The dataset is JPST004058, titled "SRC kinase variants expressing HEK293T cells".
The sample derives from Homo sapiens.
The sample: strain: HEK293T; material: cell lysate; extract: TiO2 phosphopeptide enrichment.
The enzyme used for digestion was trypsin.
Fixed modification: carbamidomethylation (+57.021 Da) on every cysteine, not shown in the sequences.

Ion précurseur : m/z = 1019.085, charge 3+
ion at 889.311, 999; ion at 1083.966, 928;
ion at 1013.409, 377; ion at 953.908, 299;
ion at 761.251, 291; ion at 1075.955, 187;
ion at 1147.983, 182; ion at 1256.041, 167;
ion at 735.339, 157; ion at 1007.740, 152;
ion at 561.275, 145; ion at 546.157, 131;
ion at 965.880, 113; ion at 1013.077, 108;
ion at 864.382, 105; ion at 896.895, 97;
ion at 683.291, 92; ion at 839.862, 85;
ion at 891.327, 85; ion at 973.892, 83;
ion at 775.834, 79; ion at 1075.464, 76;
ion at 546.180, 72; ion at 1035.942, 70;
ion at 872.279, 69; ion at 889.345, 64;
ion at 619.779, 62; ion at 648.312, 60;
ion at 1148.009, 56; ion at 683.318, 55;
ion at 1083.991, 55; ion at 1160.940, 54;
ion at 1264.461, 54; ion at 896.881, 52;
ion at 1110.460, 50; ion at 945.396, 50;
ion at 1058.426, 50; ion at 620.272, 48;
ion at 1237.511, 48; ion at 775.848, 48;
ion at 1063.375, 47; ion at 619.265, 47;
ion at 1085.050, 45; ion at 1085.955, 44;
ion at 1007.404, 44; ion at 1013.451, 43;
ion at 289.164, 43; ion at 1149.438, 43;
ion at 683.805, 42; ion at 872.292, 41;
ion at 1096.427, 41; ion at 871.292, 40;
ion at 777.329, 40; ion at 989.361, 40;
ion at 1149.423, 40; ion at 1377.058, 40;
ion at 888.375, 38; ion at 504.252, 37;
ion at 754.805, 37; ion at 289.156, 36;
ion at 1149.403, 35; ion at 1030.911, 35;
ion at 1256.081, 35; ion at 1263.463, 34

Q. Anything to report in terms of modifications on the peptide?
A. Affirmative: phosphorylation on Y4.

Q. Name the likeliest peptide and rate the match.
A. QSSY(ph)SQQPYNNQGQQQNMESSGSQGGR, firm, 99%

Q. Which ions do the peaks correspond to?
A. 889.31 b7; 1083.97 y20++; 1013.41 p-NH3+++; 953.91 y18++; 761.25 b6; 1147.98 y21++; 735.34 y8; 561.28 y6; 546.16 b4; 1013.08 p-H2O+++; 864.38 y9; 683.29 y13++; 839.86 y16++; 775.83 y15++; 1075.46 y20-NH3++; 872.28 b7-NH3; 648.31 y7; 896.88 y17++; 945.40 y18-NH3++; 1237.51 y12; 619.27 y12++; 289.16 y3; 872.29 b7-H2O isotope; 871.29 b7-H2O; 1149.42 b9; 1377.06 y24++; 888.38 y17-NH3++; 504.25 y5; 1263.46 b10